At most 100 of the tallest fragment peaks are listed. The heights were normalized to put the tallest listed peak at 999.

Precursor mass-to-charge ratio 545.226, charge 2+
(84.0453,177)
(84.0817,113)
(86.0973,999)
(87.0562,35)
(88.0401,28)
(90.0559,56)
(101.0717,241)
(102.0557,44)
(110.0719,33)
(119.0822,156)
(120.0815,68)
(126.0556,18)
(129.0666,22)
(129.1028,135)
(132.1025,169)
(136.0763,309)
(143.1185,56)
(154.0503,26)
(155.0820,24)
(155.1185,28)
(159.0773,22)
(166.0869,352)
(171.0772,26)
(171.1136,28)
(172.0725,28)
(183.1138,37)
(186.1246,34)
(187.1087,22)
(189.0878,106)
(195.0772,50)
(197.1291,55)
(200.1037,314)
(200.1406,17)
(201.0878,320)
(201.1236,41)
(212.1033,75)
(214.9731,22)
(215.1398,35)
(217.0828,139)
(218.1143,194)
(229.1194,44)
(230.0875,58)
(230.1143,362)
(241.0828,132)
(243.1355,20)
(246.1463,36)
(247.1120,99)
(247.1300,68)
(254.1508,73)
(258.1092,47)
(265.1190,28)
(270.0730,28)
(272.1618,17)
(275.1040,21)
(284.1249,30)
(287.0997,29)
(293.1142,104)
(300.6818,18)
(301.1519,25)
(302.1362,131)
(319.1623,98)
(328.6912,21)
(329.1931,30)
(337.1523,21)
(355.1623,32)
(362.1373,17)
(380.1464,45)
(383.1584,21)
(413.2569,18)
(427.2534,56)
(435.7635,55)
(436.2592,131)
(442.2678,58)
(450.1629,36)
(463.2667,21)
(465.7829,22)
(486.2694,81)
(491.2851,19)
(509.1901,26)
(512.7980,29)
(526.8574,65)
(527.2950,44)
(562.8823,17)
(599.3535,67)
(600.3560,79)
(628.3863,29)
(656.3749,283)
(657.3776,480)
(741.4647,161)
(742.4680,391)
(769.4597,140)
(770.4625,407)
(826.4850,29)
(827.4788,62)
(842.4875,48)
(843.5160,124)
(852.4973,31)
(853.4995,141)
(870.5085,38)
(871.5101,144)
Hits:
* SEYEYGNDL	probable, 95%
Modifications: none; Matched intensity: 23%; Backbone bonds with an ion: 5 of 8; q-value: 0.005; Protein: Zinc finger protein 215 (ZNF215, Q9UL58); Species: Homo sapiens; Neutral mass: 1088.437 Da; Order taken from the database: S1-E2, Y5-N7
Peak labels: {"84.0453": "immonium E-H2O", "86.0973": "immonium L/I", "87.0562": "immonium N", "88.0401": "immonium D", "102.0557": "immonium E", "132.1025": "y1", "136.0763": "immonium Y", "189.0878": "a2", "217.0828": "b2", "229.1194": "y2-H2O", "247.1300": "y2", "362.1373": "b3-H2O", "380.1464": "b3", "509.1901": "b4"}

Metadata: The material is from Homo sapiens. Experimental condition: strain: HAP1; material: cultured cells; extract: HLA class I immunopeptides (W6/32 immunoprecipitation). The peptides under study were measured in the absence of a protease digestion step. The spectra come from Q Exactive HF, and fragmentation was by HCD.